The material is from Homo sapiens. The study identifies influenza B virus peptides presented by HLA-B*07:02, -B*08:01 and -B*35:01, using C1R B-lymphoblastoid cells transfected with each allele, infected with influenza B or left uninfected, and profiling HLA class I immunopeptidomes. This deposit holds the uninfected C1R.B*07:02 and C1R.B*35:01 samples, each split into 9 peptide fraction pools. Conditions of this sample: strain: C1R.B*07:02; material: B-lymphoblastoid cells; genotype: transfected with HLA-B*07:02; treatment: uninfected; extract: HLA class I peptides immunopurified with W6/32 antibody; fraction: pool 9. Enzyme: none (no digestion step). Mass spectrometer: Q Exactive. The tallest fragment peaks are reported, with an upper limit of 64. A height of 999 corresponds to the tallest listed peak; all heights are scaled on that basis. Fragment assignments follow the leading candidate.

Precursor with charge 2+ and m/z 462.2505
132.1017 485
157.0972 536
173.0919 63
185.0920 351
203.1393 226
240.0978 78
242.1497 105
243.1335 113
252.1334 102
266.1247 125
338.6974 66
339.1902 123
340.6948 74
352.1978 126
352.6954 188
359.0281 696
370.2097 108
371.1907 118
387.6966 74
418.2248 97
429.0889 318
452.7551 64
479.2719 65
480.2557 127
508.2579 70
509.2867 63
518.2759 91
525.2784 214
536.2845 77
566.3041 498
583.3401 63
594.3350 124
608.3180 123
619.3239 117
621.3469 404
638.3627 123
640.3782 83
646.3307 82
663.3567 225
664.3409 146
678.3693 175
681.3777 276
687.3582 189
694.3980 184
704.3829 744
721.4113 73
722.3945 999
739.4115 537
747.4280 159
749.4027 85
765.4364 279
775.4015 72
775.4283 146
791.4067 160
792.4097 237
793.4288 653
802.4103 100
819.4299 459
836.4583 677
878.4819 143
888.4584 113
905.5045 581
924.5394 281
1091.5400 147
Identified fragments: y1 (132.1017), y4 (525.2784), y5 (638.3627), y6 (739.4115), y6^2 (370.2097), y7 (836.4583), b2 (185.0920), b5 (536.2845), b6 (664.3409), b7 (792.4097), y2-18 (242.1497), y2-17 (243.1335), y3-17 (371.1907), y4-17 (508.2579), y7-17 (819.4299), b5-18 (518.2759), b6-18 (646.3307), b7-18^2 (387.6966), a2 (157.0972), internal HQ (266.1247), internal TLH (352.1978), internal TLHQ (480.2557)
Suggested sequence: SPTLHQQL
Probability correct: 99%
PTMs: none; Molecular formula: C40H66N12O13; Theoretical neutral mass: 922.4872 Da; Mass error: -0.8 ppm; Backbone bonds with an ion: 7 of 7; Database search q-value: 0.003; From protein: TOX high mobility group box family member 2 (TOX2, Q96NM4); Measured neutral mass: 922.486 Da; Order taken from the database: none